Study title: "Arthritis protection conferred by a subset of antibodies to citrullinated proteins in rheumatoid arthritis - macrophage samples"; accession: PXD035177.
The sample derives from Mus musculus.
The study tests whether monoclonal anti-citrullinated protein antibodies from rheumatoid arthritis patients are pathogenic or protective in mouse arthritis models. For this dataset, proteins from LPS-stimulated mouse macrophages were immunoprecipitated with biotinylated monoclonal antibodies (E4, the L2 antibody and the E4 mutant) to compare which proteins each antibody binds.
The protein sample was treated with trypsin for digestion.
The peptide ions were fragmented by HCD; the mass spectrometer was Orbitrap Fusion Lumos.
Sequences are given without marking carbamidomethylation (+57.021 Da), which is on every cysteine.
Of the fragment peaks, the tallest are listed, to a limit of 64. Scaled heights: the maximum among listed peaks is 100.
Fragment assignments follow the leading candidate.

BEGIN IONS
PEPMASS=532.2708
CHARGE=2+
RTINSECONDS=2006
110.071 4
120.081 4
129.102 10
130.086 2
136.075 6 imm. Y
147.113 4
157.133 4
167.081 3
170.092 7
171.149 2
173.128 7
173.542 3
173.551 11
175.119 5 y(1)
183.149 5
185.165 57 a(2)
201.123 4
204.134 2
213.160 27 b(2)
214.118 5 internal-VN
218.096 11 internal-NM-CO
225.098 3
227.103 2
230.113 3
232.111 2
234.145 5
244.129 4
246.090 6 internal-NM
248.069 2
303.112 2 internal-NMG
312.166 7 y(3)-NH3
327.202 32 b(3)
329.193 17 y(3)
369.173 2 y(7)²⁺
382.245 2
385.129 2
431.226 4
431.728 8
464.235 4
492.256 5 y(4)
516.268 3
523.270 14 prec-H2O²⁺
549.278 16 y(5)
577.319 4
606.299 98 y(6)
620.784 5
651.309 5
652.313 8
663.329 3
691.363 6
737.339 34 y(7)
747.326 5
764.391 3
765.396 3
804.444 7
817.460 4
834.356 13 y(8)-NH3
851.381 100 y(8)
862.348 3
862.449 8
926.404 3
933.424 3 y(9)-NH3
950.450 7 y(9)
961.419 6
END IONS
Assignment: LVNMGGYPGR (0.99)
Molecular formula: C46H74N14O13S | Theoretical neutral mass: 1062.5280 Da | Precursor error: -0.9 ppm | Matched intensity: 71% | Bond coverage: 8 of 9 | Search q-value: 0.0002